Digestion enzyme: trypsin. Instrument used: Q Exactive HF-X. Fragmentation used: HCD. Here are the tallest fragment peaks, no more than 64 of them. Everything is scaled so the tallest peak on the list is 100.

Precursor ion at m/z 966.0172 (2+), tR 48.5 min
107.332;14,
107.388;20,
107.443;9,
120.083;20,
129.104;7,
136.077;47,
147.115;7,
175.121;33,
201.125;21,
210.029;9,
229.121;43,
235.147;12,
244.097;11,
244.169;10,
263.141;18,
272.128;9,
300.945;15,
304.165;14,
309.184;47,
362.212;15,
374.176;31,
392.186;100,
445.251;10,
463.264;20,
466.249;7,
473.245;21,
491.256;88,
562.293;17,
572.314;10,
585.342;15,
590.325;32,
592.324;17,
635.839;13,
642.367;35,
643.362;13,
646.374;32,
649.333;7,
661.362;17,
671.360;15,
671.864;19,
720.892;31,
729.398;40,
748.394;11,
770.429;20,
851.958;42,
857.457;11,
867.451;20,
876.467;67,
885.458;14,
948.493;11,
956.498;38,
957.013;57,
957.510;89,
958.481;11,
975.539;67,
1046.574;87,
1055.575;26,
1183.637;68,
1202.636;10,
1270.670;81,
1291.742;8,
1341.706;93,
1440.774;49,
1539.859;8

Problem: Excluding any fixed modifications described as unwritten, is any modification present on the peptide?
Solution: Nope.

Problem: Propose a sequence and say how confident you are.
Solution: EVYVVASHAVFSGPAIER - almost certain, 99%

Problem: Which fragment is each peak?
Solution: 175.12 -> y1 | 304.17 -> y2 | 585.34 -> y5 | 642.37 -> y6 | 729.40 -> y7 | 876.47 -> y8 | 975.54 -> y9 | 1046.57 -> y10 | 1183.64 -> y11 | 592.32 -> y11^2 | 1270.67 -> y12 | 635.84 -> y12^2 | 1341.71 -> y13 | 671.36 -> y13^2 | 1440.77 -> y14 | 720.89 -> y14^2 | 1539.86 -> y15 | 770.43 -> y15^2 | 851.96 -> y16^2 | 229.12 -> b2 | 392.19 -> b3 | 491.26 -> b4 | 590.33 -> b5 | 661.36 -> b6 | 748.39 -> b7 | 885.46 -> b8 | 956.50 -> b9 | 1055.58 -> b10 | 1202.64 -> b11 | 374.18 -> b3-H2O | 473.25 -> b4-H2O | 572.31 -> b5-H2O | 867.45 -> b8-H2O | 201.13 -> a2 | 463.26 -> a4 | 857.46 -> a8 | 957.01 -> precursor-H2O^2 | 957.51 -> precursor-NH3^2 | 235.15 -> int(VY-CO) | 263.14 -> int(VY) | 362.21 -> int(VYV) | 120.08 -> imm. F | 136.08 -> imm. Y | 671.86 -> y13^2+i

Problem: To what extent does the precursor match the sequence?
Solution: The computed m/z is 966.0047; the error is therefore +12.9 ppm.

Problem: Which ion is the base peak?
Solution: mz=392.186; ion=b3; description=the first 3 residues (EVY), charge 1+

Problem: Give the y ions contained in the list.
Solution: y1, y2, y5, y6, y7, y8, y9, y10, y11, y12, y13, y14, y15 and y16.